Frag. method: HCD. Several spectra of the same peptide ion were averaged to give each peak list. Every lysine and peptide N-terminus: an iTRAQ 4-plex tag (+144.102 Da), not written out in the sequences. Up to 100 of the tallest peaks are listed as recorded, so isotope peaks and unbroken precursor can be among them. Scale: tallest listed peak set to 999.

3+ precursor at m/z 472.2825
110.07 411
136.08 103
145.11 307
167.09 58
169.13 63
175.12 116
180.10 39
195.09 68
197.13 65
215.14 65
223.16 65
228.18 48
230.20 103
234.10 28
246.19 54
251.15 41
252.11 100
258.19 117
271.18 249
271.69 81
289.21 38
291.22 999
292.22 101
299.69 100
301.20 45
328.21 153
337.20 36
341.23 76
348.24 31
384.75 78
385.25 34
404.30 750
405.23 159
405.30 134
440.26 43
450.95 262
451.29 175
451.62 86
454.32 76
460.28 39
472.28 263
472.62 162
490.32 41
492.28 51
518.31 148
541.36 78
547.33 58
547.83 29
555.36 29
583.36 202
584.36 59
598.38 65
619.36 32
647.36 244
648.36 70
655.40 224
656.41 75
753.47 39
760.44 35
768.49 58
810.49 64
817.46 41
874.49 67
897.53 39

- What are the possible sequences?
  {"IM[Oxidation]IEIGGHIK": 0.99}

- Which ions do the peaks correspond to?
  Imm-H (110.07), tag ion (145.11), internal-GH-CO (167.09), internal-GH (195.09), internal-HI-CO (223.16), a1 (230.20), internal-HI (251.15), internal-GGH (252.11), b1 (258.19), y3++ (271.18), y3++ M+1 (271.69), y1 (291.22), y1 M+1 (292.22), y4++ (299.69), y5++ (328.21), b2-CH4SO (341.23), y6++ (384.75), y6++ M+1 (385.25), y2 (404.30), b2 (405.23), y2 M+1 (405.30), y7-H2O++ (440.26), precursor-CH4SO+++ (450.95), precursor-CH4SO+++ M+1 (451.29), precursor-CH4SO+++ M+2 (451.62), b3-CH4SO (454.32), precursor+++ (472.28), precursor+++ M+1 (472.62), a3 (490.32), b3 (518.31), y3 (541.36), b4-CH4SO (583.36), b4-CH4SO M+1 (584.36), y4 (598.38), a4 (619.36), b4 (647.36), b4 M+1 (648.36), y5 (655.40), y5 M+1 (656.41), b6-CH4SO (753.47), b5 (760.44), y6 (768.49), b7-CH4SO (810.49), b6 (817.46), b7 (874.49), y7 (897.53)

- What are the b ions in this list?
  b1, b2, b3, b4, b5, b6 and b7.

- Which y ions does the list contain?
  y1, y2, y3, y4, y5, y6 and y7.